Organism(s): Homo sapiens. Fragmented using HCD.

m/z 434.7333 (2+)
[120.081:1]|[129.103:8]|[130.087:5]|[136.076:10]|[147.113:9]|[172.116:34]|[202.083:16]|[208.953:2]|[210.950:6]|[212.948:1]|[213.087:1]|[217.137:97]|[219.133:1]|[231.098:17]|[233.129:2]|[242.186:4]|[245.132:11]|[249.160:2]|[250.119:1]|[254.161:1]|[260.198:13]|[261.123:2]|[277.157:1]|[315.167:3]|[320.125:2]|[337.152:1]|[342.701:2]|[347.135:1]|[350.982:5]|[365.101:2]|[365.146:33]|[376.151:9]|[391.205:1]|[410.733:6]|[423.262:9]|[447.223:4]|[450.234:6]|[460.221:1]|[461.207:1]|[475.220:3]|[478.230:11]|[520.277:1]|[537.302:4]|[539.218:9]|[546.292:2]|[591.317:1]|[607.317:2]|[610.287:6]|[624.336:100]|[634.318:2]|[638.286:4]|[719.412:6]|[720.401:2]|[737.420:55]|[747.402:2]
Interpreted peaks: 147.113 is y1 +K, 260.198 is y2 +L, 423.262 is y3 +Y, 537.302 is y4 +N, 624.336 is y5 +S, 737.420 is y6 +L, 245.132 is b2 +ML, 129.103 is y1-H2O, 130.087 is y1-NH3, 242.186 is y2-H2O, 520.277 is y4-NH3, 719.412 is y6-H2O, 720.401 is y6-NH3, 217.137 is a2, 202.083 is internal-SN, 249.160 is internal-YL-CO, 277.157 is internal-YL, 315.167 is internal-LSN, 347.135 is internal-SNY-H2O, 365.146 is internal-SNY, 478.230 is internal-LSNY, 136.076 is imm(Y)
Potential peptides:
1. MLSNYLK	0.99
PTMs: none; Chemical formula: C39H65N9O11S; Intensity explained: 74%; Cleavages seen: 6 of 6; Source protein: mRNA-capping enzyme (RNGTT, O60942); Taxon: Homo sapiens; Precursor neutral mass: 867.452 Da